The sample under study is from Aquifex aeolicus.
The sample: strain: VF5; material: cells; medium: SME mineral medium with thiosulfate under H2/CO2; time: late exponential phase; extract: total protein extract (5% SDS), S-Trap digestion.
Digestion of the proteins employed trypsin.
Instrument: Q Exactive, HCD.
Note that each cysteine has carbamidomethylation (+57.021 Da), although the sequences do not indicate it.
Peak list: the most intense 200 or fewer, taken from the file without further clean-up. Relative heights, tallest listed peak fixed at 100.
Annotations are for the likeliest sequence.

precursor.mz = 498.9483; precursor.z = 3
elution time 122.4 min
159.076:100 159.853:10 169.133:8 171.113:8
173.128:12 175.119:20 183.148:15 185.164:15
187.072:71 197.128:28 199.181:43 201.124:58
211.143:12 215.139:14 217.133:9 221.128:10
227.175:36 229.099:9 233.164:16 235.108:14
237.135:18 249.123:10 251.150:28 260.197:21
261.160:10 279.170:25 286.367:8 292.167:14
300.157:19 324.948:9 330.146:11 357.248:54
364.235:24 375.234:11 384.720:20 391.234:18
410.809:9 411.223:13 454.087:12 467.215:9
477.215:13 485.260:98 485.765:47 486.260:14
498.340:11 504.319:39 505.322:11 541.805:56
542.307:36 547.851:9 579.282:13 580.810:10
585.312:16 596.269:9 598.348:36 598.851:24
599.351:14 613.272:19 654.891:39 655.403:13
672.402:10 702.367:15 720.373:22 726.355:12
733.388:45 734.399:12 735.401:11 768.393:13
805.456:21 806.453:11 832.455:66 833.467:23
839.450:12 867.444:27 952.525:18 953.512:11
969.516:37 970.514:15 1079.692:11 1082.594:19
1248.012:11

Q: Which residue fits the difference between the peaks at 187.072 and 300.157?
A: The gap is 113.085, which matches leucine or isoleucine (L/I), residue mass 113.084.

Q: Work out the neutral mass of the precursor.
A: A neutral mass of 1493.823 Da follows from (m/z − 1.00728) × 3.

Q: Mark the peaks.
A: 260.197 is y(2), 357.248 is y(3), 504.319 is y(4), 733.388 is y(6), 832.455 is y(7), 969.516 is y(8), 485.260 is y(8)(2+), 1082.594 is y(9), 541.805 is y(9)(2+), 598.348 is y(10)(2+), 654.891 is y(11)(2+), 187.072 is b(2), 300.157 is b(3), 159.076 is a(2), 183.148 is internal PL-CO, 199.181 is internal IL-CO, 211.143 is internal PL, 227.175 is internal IL, 237.135 is internal HV, 251.150 is internal LH, 364.235 is internal LLH, 485.765 is y(8)(2+)+i, 505.322 is y(4)+i, 542.307 is y(9)(2+)+i, 598.851 is y(10)(2+)+i, 599.351 is y(10)(2+)+2i, 970.514 is y(8)+i

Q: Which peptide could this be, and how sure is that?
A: GEILLHVNDFPLK, confident

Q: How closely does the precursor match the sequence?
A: The m/z should be 498.9487 in theory, so the error is -0.8 ppm.

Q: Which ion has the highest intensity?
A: At m/z 159.076 the ion is a(2), which denotes the first 2 residues (GE), charge 1+, minus CO.

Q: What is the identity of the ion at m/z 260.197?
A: That peak, m/z 260.197, is y(2): the last 2 residues (LK), charge 1+.

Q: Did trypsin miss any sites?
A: No missed sites.